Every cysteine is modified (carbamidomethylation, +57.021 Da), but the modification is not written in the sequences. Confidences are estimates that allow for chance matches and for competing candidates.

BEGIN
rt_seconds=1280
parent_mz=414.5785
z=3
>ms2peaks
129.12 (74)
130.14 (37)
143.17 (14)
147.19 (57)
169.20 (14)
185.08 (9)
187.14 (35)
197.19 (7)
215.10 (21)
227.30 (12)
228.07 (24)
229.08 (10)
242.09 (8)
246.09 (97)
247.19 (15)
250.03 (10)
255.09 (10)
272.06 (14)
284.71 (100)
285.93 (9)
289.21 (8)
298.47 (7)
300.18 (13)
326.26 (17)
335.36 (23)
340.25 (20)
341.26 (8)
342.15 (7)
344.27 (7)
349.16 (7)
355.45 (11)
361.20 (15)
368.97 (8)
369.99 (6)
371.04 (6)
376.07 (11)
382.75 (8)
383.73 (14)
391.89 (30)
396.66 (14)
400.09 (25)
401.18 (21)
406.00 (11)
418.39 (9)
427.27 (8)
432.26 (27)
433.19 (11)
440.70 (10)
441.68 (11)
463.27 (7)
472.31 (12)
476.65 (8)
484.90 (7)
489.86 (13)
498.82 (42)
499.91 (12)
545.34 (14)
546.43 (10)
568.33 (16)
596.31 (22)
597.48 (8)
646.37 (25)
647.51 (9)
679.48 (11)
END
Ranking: {"DRKPVTLADVK": "99%"}
Formula: C54H96N16O17
Calculated monoisotopic mass: 1240.7139 Da
Error: -0.2 ppm
Share of listed intensity explained: 38%
Cleavages seen: 7 of 10
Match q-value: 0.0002
Taxon: Methylorubrum extorquens
Measured neutral mass: 1240.714 Da
What each peak is: 129.12 (y1-H2O); 147.19 (y1); 246.09 (y2); 255.09 (b2-NH3); 272.06 (b2); 344.27 (y3-NH3); 349.16 (b6^2+); 361.20 (y3); 406.00 (b7^2+); 432.26 (y4); 433.19 (y4 13C); 498.82 (b9^2+); 545.34 (y5); 596.31 (b5); 597.48 (b5 13C); 646.37 (y6); 647.51 (y6 13C)

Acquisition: The sample derives from Methylorubrum extorquens PA1. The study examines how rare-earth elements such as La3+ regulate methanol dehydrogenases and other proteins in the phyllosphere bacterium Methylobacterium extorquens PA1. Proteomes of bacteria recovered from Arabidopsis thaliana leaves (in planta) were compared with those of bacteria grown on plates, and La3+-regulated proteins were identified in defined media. Sample details: strain: PA1; material: bacterial cells; setting: in planta (Arabidopsis thaliana phyllosphere). Proteins were subjected to digestion with trypsin. The peptide ions were fragmented by HCD; the mass spectrometer was Orbitrap Fusion. Expect fragment mass errors of up to 0.5 m/z.